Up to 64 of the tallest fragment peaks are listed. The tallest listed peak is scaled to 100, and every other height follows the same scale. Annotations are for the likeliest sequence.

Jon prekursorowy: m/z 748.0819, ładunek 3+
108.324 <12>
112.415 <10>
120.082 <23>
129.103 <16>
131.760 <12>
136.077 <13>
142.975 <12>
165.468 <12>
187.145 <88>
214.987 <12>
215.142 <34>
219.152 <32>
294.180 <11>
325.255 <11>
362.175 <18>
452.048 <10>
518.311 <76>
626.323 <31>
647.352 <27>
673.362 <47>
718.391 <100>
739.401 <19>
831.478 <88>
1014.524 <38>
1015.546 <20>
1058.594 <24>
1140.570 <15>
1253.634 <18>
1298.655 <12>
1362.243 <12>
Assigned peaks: y4 (518.311), y5 +E (647.352), y6 +A (718.391), y7 +L (831.478), y9 +NL (1058.594), b3 +FVD (362.175), b6 +PTL (673.362), b12 (1298.655), a2 (219.152), int. TL-CO (187.145), int. TL (215.142), imm(F) (120.082)
Rank 1: FVDPTLPATLENLLAEPFVR - probable
Mods: none
Chemical formula: C105H164N24O30
Error: +8.6 ppm
Cleavages seen: 8 of 19
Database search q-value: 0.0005
From protein: Asparagine--tRNA ligase (asnS, A0A4P6HN73)
Residues: 287-306
Measured neutral mass: 2241.224 Da
Order not fixed by the main ion series: F1-D3, P4-L6, P7-E11, P17-R20

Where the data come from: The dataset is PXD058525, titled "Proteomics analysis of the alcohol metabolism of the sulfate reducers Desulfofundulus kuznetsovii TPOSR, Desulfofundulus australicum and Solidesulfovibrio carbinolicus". Sample conditions: material: cells; genotype: wild type; treatment: electron donor: methanol; dose: 20 mM; medium: sulfate basal medium with cobalt and vitamin B12; time: mid-exponential phase. The digesting enzyme was trypsin. Fragmentation: HCD; instrument: Orbitrap Exploris 480.